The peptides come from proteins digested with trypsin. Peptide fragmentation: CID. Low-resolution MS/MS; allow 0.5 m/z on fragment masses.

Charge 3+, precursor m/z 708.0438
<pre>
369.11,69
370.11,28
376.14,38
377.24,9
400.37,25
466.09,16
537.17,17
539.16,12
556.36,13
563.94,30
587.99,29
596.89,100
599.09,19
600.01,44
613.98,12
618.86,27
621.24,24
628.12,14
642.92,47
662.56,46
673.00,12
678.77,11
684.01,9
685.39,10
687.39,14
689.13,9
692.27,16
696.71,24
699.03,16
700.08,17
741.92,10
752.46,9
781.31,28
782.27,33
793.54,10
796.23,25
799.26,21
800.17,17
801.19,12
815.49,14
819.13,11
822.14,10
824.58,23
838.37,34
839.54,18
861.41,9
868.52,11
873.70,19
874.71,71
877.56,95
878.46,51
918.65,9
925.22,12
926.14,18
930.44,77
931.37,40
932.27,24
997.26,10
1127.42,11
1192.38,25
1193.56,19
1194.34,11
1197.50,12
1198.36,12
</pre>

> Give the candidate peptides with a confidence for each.
[TMT6plex]-AAAIGWMPVASGPM[Oxidation]PAPPR (very high, 99%)

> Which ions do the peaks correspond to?
369.11 y(3); 537.17 y(5); 556.36 b(4); 563.94 b(9)²⁺; 596.89 y(12)²⁺; 642.92 b(11)²⁺; 662.56 y(13)²⁺ or b(12)-H2O²⁺; 781.31 y(7); 793.54 b(14)²⁺; 838.37 y(8); 839.54 y(8) M+1; 868.52 b(16)-H2O²⁺; 877.56 b(16)²⁺; 926.14 b(17)²⁺; 930.44 b(7); 931.37 b(7) M+1; 1197.50 b(10)

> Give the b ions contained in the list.
b4, b7, b9, b10, b11, b14, b16 and b17.

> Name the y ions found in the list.
y3, y5, y7, y8 and y12.